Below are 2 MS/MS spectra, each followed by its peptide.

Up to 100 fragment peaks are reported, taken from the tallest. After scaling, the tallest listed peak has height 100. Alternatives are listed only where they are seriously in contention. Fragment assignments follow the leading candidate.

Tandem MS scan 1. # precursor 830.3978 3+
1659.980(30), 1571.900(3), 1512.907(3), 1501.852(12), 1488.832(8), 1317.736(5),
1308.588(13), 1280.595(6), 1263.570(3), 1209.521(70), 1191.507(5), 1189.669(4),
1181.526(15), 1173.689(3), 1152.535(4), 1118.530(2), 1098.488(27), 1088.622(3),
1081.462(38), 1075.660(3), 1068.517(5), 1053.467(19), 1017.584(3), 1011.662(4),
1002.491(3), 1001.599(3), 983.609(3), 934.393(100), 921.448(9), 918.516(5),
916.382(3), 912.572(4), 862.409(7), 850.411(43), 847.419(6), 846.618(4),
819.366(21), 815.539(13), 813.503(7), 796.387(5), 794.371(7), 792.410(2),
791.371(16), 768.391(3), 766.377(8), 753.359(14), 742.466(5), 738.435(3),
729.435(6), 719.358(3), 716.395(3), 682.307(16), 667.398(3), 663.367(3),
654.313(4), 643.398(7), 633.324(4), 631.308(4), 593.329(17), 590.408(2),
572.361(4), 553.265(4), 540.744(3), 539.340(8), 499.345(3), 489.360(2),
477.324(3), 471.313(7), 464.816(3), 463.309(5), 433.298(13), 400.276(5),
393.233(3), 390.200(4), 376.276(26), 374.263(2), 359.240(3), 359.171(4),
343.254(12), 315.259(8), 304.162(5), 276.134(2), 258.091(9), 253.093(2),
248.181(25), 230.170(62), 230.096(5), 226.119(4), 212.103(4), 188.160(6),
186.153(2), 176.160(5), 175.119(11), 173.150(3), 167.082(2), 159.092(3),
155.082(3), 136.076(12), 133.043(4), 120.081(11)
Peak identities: 376.276 y1 | 433.298 y2 | 593.329 y3 | 753.359 y4 | 850.411 y5 | 921.448 y6 | 1068.517 y7 | 393.233 b1 | 553.265 b2 | 682.307 b3 | 819.366 b4 | 934.393 b5 | 1081.462 b6 | 1209.521 b7 | 1308.588 b8 | 916.382 b5-18 | 1191.507 b7-18 | 654.313 a3 | 791.371 a4 | 1053.467 a6 | 1181.526 a7 | 1280.595 a8 | 230.096 int(PC[Carbamidomethyl]-28) | 253.093 int(HD) | 258.091 int(PC[Carbamidomethyl]) | 276.134 int(FQ) | 120.081 immonium F | 133.043 immonium C(cam) | 136.076 immonium Y | 230.170 cleaved tag
First choice: [TMT6plex]-YC[Carbamidomethyl]EHDFQVLFAPC[Carbamidomethyl]C[Carbamidomethyl]GK[TMT6plex] (99%)

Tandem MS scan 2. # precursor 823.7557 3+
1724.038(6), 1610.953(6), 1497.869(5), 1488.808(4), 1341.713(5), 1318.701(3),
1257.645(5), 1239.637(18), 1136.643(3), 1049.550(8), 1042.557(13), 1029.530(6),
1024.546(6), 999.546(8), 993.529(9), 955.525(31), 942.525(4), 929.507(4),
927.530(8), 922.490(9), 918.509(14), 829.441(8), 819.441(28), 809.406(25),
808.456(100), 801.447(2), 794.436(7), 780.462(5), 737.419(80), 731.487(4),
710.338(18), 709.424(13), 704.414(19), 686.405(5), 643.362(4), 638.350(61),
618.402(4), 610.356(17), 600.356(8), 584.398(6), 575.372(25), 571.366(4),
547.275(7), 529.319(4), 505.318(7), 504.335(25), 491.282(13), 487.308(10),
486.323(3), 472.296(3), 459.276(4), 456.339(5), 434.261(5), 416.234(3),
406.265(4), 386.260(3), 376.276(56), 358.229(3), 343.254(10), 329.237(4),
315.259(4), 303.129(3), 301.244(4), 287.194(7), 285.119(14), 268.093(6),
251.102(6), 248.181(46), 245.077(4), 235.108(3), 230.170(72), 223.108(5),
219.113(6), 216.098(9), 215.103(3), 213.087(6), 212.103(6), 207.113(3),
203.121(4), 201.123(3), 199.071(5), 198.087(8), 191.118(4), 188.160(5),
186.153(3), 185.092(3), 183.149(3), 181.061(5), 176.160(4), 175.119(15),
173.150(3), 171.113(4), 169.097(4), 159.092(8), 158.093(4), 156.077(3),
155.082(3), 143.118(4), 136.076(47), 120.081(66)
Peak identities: 376.276 y1 | 504.335 y2 | 575.372 y3 | 704.414 y4 | 819.441 y5 | 918.509 y6 | 287.194 b1 | 434.261 b2 | 491.282 b3 | 638.350 b4 | 737.419 b5 | 808.456 b6 | 955.525 b7 | 1042.557 b8 | 486.323 y2-18 | 487.308 y2-17 | 686.405 y4-18 | 1024.546 b8-18 | 406.265 a2 | 610.356 a4 | 709.424 a5 | 780.462 a6 | 927.530 a7 | 143.118 int(VA-28) | 171.113 int(VA) | 191.118 int(AF-28) | 198.087 int(SQ-18) | 207.113 int(FS-28) | 215.103 int(VD) | 216.098 int(SQ) | 219.113 int(AF) | 235.108 int(FS) | 245.077 int(DE) | 120.081 immonium F | 136.076 immonium Y | 230.170 cleaved tag
First choice: [TMT6plex]-GFGFVAFSQAYM[Oxidation]VDEAQK[TMT6plex] (99%)

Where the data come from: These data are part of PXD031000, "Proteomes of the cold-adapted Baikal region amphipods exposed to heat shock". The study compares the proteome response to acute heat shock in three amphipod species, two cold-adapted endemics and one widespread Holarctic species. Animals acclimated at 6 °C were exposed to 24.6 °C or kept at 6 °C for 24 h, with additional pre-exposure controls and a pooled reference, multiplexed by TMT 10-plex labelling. Digested with trypsin. The measurements were made on Q Exactive. Where isotope peaks gave a fragment's charge, it was converted to its singly charged m/z.